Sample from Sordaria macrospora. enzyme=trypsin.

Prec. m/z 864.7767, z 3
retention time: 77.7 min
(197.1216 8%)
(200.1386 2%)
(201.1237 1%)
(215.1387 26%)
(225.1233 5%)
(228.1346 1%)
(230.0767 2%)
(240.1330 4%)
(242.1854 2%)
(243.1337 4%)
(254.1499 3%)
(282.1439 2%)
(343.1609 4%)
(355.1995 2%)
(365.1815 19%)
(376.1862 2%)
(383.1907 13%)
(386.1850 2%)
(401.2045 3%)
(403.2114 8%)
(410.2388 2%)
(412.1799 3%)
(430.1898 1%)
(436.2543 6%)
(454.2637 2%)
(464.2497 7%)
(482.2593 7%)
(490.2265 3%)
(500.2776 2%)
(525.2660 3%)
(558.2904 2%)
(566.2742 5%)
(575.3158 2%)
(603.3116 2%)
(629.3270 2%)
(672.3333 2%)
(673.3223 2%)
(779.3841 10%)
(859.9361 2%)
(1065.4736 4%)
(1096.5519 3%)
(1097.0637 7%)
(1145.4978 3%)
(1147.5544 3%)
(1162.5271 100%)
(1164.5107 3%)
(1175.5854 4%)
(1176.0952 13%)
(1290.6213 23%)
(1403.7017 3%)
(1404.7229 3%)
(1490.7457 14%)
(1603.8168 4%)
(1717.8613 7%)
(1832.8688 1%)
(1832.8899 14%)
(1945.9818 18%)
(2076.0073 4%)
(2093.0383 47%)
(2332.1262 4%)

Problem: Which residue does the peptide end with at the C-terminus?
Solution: R, arginine.

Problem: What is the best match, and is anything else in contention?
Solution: EIGTVFLDNISLKPGNDNVYPMR
Est. probability: 99%
Next best: none in contention

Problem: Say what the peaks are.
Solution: 1162.5271 is y10; 2093.0383 is y18; 215.1387 is a2; 1290.6213 is y11; 1945.9818 is y17; 1490.7457 is y13; 1832.8899 is y16; 383.1907 is b4-H2O; 779.3841 is y6; 403.2114 is y3; 482.2593 is b5-H2O; 1717.8613 is y15; 566.2742 is y4; 225.1233 is b2-H2O; 1603.8168 is y14; 1065.4736 is y9; 243.1337 is b2; 1175.5854 is y21^2; 343.1609 is LDN internal; 2076.0073 is y18-NH3; 1096.5519 is y19^2; 401.2045 is b4; 1145.4978 is y10-NH3; 490.2265 is FLDN internal; 1403.7017 is y12; 629.3270 is b6-H2O; 376.1862 is FLD internal; 282.1439 is b3-H2O; 386.1850 is y3-NH3; 200.1386 is NI-CO internal; 230.0767 is DN internal; 242.1854 is LK internal; 430.1898 is DNIS internal; 228.1346 is NI internal; 201.1237 is TV internal

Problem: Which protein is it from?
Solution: Uncharacterized protein (SMACR_00311, A0A8S9A492), residues 175 to 197.

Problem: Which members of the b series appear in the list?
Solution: b2 and b4.

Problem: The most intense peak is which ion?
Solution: You are looking at y10 at m/z 1162.5271, which corresponds to the last 10 residues (PGNDNVYPMR), charge 1+.

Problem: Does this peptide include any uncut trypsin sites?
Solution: Zero.